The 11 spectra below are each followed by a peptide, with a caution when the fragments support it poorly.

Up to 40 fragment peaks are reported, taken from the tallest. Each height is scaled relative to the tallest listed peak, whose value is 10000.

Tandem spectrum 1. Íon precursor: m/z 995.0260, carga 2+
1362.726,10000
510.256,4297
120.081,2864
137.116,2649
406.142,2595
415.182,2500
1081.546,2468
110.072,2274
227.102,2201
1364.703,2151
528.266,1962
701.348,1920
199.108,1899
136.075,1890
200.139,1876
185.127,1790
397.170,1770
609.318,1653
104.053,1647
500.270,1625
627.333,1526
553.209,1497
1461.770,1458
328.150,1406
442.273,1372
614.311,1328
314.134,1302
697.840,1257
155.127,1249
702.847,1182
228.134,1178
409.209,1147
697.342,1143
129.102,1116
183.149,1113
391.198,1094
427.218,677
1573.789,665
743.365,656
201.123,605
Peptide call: [+27.9949]-TPSLTVFLLGQSARDAER
ID confidence: 30%
Alternative assignments: TPS[+27.9949]LTVFLLGQSARDAER (5%)
The doubt is over which residue is modified.
Fragment assignments for the leading candidate: Imm-F = 120.081, a2 = 199.108, internal SL = 201.123, b2 = 227.102, b3 = 314.134, b4-18 = 409.209, b4 = 427.218, a5 = 500.270, b5-18 = 510.256, b5 = 528.266, b6-18 = 609.318, b6 = 627.333, y13 = 1461.770

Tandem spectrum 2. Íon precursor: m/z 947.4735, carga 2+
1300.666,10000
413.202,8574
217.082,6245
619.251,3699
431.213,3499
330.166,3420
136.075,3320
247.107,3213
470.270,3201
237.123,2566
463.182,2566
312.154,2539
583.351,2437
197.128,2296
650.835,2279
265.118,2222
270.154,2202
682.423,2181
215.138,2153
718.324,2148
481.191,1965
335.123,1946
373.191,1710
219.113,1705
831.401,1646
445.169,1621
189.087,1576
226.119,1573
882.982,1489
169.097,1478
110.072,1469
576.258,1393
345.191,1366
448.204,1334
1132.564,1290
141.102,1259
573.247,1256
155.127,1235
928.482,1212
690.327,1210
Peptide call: TDITYPAGFMDVISIDK[+8.0142]
ID confidence: 99%
Elemental formula: C79[13C]6H132N16[15N]2O28S; Error: +0.2 ppm; Bond coverage: 10 of 16; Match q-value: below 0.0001; Species: Homo sapiens
Fragment assignments: Imm-Y = 136.075, internal PA-28 = 141.102, y1 = 155.127, internal PA = 169.097, a2 = 189.087, internal IT-18 = 197.128, internal IT = 215.138, b2 = 217.082, internal PAG = 226.119, internal TY-28 = 237.123, internal TY-18 = 247.107, internal TY = 265.118, y2 = 270.154, b3-18 = 312.154, b3 = 330.166, b4-18 = 413.202, b4 = 431.213, y4 = 470.270, y5 = 583.351, internal PAGFMD = 619.251, y12^2+ = 650.835, y6 = 682.423, y8 = 928.482, y12 = 1300.666

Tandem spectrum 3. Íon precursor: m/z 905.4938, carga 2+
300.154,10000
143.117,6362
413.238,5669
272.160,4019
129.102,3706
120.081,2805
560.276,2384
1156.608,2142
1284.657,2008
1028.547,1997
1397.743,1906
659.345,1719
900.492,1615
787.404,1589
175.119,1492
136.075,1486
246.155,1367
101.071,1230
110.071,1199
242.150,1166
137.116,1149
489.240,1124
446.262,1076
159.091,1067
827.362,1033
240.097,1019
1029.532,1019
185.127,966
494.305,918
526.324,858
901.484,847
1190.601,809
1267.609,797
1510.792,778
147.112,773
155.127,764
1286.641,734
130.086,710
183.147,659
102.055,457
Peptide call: [+57.0215]-LEILQQQLQVANEAR
ID confidence: 45%
Alternative assignments: LE[+57.0215]ILQQQLQVANEAR (30%)
The doubt is over which residue is modified.
Fragment assignments for the leading candidate: Imm-Q = 101.071, Imm-E = 102.055, a1 = 143.117, y1 = 175.119, internal LQ = 242.150, y2 = 246.155, a2 = 272.160, b2 = 300.154, b3 = 413.238, y4 = 489.240, b4 = 526.324, y5 = 560.276, y6 = 659.345, y7 = 787.404, y8 = 900.492, y9 = 1028.547, y10 = 1156.608, y11 = 1284.657, y12 = 1397.743

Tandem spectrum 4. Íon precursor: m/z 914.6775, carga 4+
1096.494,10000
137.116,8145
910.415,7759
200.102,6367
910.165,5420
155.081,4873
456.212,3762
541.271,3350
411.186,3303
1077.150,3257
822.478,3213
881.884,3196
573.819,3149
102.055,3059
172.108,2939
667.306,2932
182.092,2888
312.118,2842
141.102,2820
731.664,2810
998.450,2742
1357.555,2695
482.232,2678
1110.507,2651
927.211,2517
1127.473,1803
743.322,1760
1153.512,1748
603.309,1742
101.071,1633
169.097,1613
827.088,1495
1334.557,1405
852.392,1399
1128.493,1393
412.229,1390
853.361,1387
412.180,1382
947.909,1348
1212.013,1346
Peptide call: QAEVANQETK[+8.0142]EDLPAENGETK[+8.0142]TEESPASDEAGEK[+8.0142]
ID confidence: 60%
Fragment assignments: a1 = 101.071, Imm-E = 102.055, y1-18 = 137.116, internal PA-28 = 141.102, internal PA = 169.097, a2 = 172.108, b2-18 = 182.092, b2 = 200.102, b3-17 = 312.118, b4-17 = 411.186, internal PAEN = 412.180, y4 = 412.229, y9^2+ = 456.212, b5-17 = 482.232, y5 = 541.271, b12-18^2+ = 667.306, y7 = 743.322, b8-18 = 852.392, b8-17 = 853.361, y17-18^2+ = 881.884, prec-18^4+ = 910.165, prec-17^4+ = 910.415, y10 = 998.450, y21^2+ = 1096.494, y11 = 1127.473

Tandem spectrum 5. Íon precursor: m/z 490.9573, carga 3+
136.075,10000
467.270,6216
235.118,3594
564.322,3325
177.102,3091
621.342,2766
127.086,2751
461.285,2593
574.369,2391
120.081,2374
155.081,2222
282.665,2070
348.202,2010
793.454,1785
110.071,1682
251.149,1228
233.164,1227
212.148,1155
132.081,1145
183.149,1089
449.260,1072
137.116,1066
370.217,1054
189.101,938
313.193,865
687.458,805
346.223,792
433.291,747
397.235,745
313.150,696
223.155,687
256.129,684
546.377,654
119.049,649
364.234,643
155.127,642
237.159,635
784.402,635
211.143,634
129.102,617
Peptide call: LPHLLLYGPPGTGK[+8.0142]
ID confidence: 99%
Elemental formula: C64[13C]6H111N15[15N]2O17; Error: +1.0 ppm; Bond coverage: 12 of 13; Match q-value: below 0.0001; Species: Homo sapiens
Fragment assignments: Imm-H = 110.071, internal GP-28 = 127.086, Imm-Y = 136.075, y1-18 = 137.116, internal GP = 155.081, y1 = 155.127, a2 = 183.149, b2 = 211.143, y2 = 212.148, internal HL-28 = 223.155, internal PH = 235.118, internal HL = 251.149, internal PGT = 256.129, y6^2+ = 282.665, internal PGTG = 313.150, y3 = 313.193, b3 = 348.202, internal HLL = 364.234, y4 = 370.217, a4 = 433.291, y5-18 = 449.260, b4 = 461.285, y5 = 467.270, a5 = 546.377, y6 = 564.322, b5 = 574.369, y7 = 621.342, b6 = 687.458, y8 = 784.402

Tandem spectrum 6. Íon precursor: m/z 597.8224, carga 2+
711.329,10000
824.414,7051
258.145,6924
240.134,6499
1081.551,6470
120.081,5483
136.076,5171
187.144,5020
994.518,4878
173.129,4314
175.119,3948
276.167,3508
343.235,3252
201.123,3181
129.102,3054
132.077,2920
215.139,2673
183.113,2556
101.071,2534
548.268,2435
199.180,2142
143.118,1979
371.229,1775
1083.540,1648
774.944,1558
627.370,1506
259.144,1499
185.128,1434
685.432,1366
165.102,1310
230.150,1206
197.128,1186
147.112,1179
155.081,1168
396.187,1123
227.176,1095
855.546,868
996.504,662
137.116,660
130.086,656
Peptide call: ISGLIYE[+14.0157]ETR
ID confidence: 45%
Alternative assignments: ISGLIYEE[+14.0157]TR (45%)
The doubt is over which residue is modified.
Species: Homo sapiens
Fragment assignments for the leading candidate: Imm-Y = 136.076, a2 = 173.129, y1 = 175.119, b2-18 = 183.113, internal LI-28 = 199.180, b2 = 201.123, internal LI = 227.176, a3 = 230.150, b3-18 = 240.134, b3 = 258.145, y2 = 276.167, a4 = 343.235, b4 = 371.229, y4 = 548.268, y5 = 711.329, y6 = 824.414, y8 = 994.518, y9 = 1081.551

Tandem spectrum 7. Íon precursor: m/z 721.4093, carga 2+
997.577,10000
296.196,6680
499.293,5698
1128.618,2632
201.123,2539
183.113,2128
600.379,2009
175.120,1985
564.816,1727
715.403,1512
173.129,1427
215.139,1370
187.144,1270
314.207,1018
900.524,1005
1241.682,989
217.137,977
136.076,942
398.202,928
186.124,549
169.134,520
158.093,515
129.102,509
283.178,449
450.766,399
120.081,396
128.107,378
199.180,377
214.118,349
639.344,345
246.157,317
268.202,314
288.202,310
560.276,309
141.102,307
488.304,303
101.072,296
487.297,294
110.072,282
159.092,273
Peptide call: VTIMPK[+57.0215]DIQLAR
ID confidence: 35%
Fragment assignments: Imm-Q = 101.072, y1-17 = 158.093, a2 = 173.129, y1 = 175.120, b2-18 = 183.113, internal TI-28 = 187.144, b2 = 201.123, internal TI = 215.139, y2 = 246.157, internal PK[+57.0215] = 283.178, b3-18 = 296.196, b3 = 314.207, internal PK[+57.0215]D = 398.202, y7^2+ = 450.766, y4 = 487.297, y8^2+ = 499.293, y9^2+ = 564.816, y5 = 600.379, internal PK[+57.0215]DIQ = 639.344, y6 = 715.403, y7 = 900.524, y8 = 997.577, y9 = 1128.618

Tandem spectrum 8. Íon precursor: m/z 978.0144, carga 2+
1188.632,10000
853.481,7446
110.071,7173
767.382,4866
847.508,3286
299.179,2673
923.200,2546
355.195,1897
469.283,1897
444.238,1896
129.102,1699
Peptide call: ATSLAWHPTHPSTVAVGSK[+8.0142]
ID confidence: 90%
Elemental formula: C81[13C]6H135N23[15N]2O26; Error: -0.5 ppm; Bond coverage: 5 of 18; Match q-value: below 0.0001; Species: Homo sapiens
Fragment assignments: Imm-H = 110.071, y3 = 299.179, b4-18 = 355.195, b5 = 444.238, y5 = 469.283, b7 = 767.382, y9 = 853.481, y12 = 1188.632

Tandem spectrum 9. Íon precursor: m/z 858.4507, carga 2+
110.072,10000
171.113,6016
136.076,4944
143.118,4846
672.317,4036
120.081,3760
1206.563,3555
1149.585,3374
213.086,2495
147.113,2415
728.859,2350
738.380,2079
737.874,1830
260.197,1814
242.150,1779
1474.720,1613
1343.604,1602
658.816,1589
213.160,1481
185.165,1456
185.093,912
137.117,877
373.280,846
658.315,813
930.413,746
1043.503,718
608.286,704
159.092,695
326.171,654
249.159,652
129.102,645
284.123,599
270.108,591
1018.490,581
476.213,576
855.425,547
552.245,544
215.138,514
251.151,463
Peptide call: GLAPDLPEDLYHLIK + a sodium ion in place of a proton (+21.982 Da) (site open)
ID confidence: 90%
Species: Homo sapiens
Fragment assignments: Imm-H = 110.072, y1-18 = 129.102, Imm-Y = 136.076, a2 = 143.118, y1 = 147.113, b2 = 171.113, b3 = 242.150, internal HL = 251.151, y2 = 260.197, y3 = 373.280, b5 = 476.213, b12^2+ = 672.317, b13^2+ = 728.859, y12^2+ = 737.874, y12^2+ isotope = 738.380, b9 = 930.413, b10 = 1043.503, b11 = 1206.563

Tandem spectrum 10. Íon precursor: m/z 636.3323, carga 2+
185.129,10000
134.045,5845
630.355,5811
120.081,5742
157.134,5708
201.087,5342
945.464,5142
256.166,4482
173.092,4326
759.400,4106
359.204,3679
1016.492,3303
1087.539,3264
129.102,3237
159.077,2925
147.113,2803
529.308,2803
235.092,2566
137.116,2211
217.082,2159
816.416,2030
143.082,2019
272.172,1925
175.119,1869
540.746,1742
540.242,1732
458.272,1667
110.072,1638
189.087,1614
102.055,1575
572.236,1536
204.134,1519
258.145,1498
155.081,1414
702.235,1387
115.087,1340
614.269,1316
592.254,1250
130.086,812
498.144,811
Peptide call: LAAAE[+57.0215]ETAVSPR
ID confidence: 65%
Alternative assignments: LAAAEE[+57.0215]TAVSPR (10%)
The doubt is over which residue is modified.
Fragment assignments for the leading candidate: Imm-E = 102.055, internal AA-28 = 115.087, internal AA = 143.082, internal TA-18 = 155.081, a2 = 157.134, internal TA = 173.092, y1 = 175.119, b2 = 185.129, b3 = 256.166, internal AVS = 258.145, y2 = 272.172, y3 = 359.204, y4 = 458.272, y5 = 529.308, y6 = 630.355, y7 = 759.400, y8 = 945.464, y9 = 1016.492, y10 = 1087.539

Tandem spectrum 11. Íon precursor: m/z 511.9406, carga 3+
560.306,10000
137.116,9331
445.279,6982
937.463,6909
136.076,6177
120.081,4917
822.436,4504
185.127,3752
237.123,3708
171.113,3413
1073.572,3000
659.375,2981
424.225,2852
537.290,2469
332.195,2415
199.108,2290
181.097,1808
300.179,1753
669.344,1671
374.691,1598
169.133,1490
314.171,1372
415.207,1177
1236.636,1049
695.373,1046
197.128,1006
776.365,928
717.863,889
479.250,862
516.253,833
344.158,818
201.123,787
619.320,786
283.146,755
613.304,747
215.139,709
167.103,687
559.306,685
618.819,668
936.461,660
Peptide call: VPTYK[+8.0142]DYVDLFR[+10.0083]
ID confidence: 99%
Elemental formula: C60[13C]12H106N10[15N]6O20; Error: +0.4 ppm; Bond coverage: 10 of 11; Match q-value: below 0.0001; Species: Homo sapiens
Fragment assignments: Imm-F = 120.081, Imm-Y = 136.076, a2 = 169.133, internal PT-28 = 171.113, internal PT-18 = 181.097, y1 = 185.127, b2 = 197.128, internal PT = 199.108, internal YK[+8.0142] = 300.179, y2 = 332.195, internal YK[+8.0142]D = 415.207, y3 = 445.279, internal TYK[+8.0142]D = 516.253, y8^2+ = 537.290, y4 = 560.306, internal PTYK[+8.0142]D = 613.304, y9^2+ = 618.819, y9^2+ isotope = 619.320, y5 = 659.375, y10^2+ = 669.344, internal PTYK[+8.0142]DY = 776.365, y6 = 822.436, y7 = 937.463, y8 = 1073.572, y9 = 1236.636

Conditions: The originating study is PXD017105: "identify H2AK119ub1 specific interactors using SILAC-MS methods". Taxon: Homo sapiens. SILAC-labelled 293T nuclear extract; pull-down with biotinylated H2A or H2AK119ub1 mononucleosomes on streptavidin beads; light and heavy eluates combined, in-gel digested; nano-LC-MS/MS on Easy nLC 1000 with Q Exactive. Conditions of this sample: strain: HEK293T; material: nuclear extract pull-down; extract: mononucleosome pull-down, in-gel digest; bait: H2AK119ub1 mononucleosome and unmodified H2A mononucleosome mixed. The protease here was trypsin. The mass spectrometer used was Q Exactive, with HCD as the fragmentation method.